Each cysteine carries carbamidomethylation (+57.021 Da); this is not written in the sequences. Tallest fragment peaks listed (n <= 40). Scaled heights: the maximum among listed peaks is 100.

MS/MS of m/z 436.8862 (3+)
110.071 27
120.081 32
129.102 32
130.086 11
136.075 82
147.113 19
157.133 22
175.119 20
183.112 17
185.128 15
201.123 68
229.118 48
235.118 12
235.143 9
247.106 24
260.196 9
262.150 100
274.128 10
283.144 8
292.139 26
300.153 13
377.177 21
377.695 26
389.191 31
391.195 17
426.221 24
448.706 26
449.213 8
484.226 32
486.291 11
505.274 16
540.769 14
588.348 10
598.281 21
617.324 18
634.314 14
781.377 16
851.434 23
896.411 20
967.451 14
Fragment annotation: 175.119: y1, 262.150: y2, 377.177: y3, 505.274: y4, 634.314: y5, 781.377: y6, 391.195: y6 2+, 896.411: y7, 448.706: y7 2+, 967.451: y8, 484.226: y8 2+, 540.769: y9 2+, 598.281: y10 2+, 229.118: b2, 201.123: a2, 157.133: internal LA-CO, 185.128: internal LA, 300.153: internal DLA, 120.081: immonium F
Peptide call: IDLADFEKN[Deamidated]SR
Assignment confidence: secure, 99%
Mods: deamidation on N9; Formula: C56H89N15O21; Calculated monoisotopic mass: 1307.6357 Da; Precursor mass error: +0.8 ppm; Share of listed intensity explained: 55%; Bonds covered: 10 of 10; Protein match: Fibrinogen-like protein 1 (FGL1, Q08830); Observed mass: 1307.637 Da; Stretches of unproven order: none

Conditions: organism=Homo sapiens. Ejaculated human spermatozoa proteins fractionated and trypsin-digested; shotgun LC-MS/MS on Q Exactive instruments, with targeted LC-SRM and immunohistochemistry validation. The sample: material: ejaculated spermatozoa. Peptides were produced with trypsin as the protease. Tandem mass spectra were obtained by HCD.